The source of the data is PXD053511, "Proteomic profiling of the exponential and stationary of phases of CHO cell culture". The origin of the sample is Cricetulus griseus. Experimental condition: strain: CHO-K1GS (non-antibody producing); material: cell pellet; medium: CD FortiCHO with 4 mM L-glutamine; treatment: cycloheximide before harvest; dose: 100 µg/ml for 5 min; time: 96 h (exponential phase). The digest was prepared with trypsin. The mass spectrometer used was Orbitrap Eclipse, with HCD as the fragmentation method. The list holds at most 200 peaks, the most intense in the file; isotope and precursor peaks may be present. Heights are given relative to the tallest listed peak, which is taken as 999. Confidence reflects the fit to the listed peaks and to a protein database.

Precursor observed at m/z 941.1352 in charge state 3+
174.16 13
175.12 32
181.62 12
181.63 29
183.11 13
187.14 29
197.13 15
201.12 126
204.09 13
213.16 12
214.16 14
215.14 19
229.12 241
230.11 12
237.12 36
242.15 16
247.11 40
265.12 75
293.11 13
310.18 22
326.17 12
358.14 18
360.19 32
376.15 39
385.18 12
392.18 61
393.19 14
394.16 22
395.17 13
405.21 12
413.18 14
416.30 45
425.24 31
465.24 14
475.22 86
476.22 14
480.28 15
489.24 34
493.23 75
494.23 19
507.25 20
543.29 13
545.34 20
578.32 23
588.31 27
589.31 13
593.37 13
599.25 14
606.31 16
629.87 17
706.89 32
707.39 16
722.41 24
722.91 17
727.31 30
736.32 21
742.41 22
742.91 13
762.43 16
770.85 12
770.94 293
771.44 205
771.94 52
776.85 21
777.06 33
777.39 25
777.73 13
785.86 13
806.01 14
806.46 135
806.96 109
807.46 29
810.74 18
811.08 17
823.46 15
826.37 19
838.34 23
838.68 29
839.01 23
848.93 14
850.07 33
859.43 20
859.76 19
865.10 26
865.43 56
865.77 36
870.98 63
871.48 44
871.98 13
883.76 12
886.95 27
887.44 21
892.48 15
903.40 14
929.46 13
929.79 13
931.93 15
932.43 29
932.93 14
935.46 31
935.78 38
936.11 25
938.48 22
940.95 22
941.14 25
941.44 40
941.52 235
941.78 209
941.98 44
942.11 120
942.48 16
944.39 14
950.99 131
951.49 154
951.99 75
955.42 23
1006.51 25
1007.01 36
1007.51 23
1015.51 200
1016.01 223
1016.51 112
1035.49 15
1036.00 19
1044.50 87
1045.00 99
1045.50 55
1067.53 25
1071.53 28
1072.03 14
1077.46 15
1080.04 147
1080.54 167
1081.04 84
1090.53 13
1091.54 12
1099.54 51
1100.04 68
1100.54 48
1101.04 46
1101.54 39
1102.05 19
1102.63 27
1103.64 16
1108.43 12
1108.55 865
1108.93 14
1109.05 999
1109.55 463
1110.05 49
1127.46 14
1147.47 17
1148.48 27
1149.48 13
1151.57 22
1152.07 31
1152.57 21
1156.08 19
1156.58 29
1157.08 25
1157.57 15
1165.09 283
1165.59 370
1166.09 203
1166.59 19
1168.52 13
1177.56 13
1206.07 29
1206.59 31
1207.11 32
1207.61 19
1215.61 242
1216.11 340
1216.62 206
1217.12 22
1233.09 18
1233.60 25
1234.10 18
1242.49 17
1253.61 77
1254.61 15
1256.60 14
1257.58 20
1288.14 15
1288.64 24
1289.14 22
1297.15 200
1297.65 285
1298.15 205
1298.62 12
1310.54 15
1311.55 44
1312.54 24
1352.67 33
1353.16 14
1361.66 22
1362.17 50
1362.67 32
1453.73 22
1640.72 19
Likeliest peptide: VEYTLGEEC(cam)EAPGQRPLAFEELRK
ID confidence: secure
Calculated mass: 2820.3752 Da
Bond coverage: 16 of 23
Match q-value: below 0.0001
Assigned peaks: 416.30 (y3); 545.34 (y4); 1102.63 (y9); 629.87 (y10 2+); 722.41 (y12 2+); 770.94 (y13 2+); 806.46 (y14 2+); 870.98 (y15 2+); 950.99 (y16 2+); 1015.51 (y17 2+); 1080.04 (y18 2+); 1108.55 (y19 2+); 1165.09 (y20 2+); 1215.61 (y21 2+); 810.74 (y21 3+); 1297.15 (y22 2+); 865.10 (y22 3+); 1361.66 (y23 2+); 229.12 (b2); 392.18 (b3); 493.23 (b4); 606.31 (b5); 762.43 (y13-NH3 2+); 1006.51 (y17-H2O 2+); 1007.01 (y17-NH3 2+); 1099.54 (y19-H2O 2+); 1156.08 (y20-H2O 2+); 1207.11 (y21-NH3 2+); 1288.14 (y22-H2O 2+); 1353.16 (y23-NH3 2+); 475.22 (b4-H2O); 588.31 (b5-H2O); 201.12 (a2); 465.24 (a4); 578.32 (a5); 935.46 (precursor-NH3 3+); 941.14 (precursor 3+); 187.14 (int(TL-CO)); 197.13 (int(TL-H2O)); 215.14 (int(TL)); 237.12 (int(YT-CO)); 247.11 (int(YT-H2O)); 265.12 (int(YT)); 293.11 (int(EY)); 376.15 (int(EYT-H2O)); 394.16 (int(EYT)); 507.25 (int(EYTL)); 393.19 (b3 isotope); 395.17 (int(EYT) isotope); 476.22 (b4-H2O isotope); 494.23 (b4 isotope); 589.31 (b5-H2O isotope); 722.91 (y12 2+ isotope); 771.44 (y13 2+ isotope); 771.94 (y13 2+ 2nd isotope); 806.96 (y14 2+ isotope); 807.46 (y14 2+ 2nd isotope); 811.08 (y21 3+ isotope); 865.43 (y22 3+ isotope); 865.77 (y22 3+ 2nd isotope); 871.48 (y15 2+ isotope); 871.98 (y15 2+ 2nd isotope); 951.49 (y16 2+ isotope); 951.99 (y16 2+ 2nd isotope); 1007.51 (y17-NH3 2+ isotope); 1016.01 (y17 2+ isotope); 1016.51 (y17 2+ 2nd isotope); 1080.54 (y18 2+ isotope); 1081.04 (y18 2+ 2nd isotope); 1100.04 (y19-H2O 2+ isotope); 1100.54 (y19-H2O 2+ 2nd isotope); 1101.04 (y19-H2O 2+ 3rd isotope); 1103.64 (y9 isotope); 1109.05 (y19 2+ isotope); 1109.55 (y19 2+ 2nd isotope); 1110.05 (y19 2+ 3rd isotope); 1156.58 (y20-H2O 2+ isotope); 1157.08 (y20-H2O 2+ 2nd isotope); 1165.59 (y20 2+ isotope); 1166.09 (y20 2+ 2nd isotope); 1166.59 (y20 2+ 3rd isotope); 1207.61 (y21-NH3 2+ isotope); 1216.11 (y21 2+ isotope); 1216.62 (y21 2+ 2nd isotope); 1217.12 (y21 2+ 3rd isotope); 1288.64 (y22-H2O 2+ isotope); 1289.14 (y22-H2O 2+ 2nd isotope); 1297.65 (y22 2+ isotope); 1298.15 (y22 2+ 2nd isotope); 1362.17 (y23 2+ isotope); 1362.67 (y23 2+ 2nd isotope)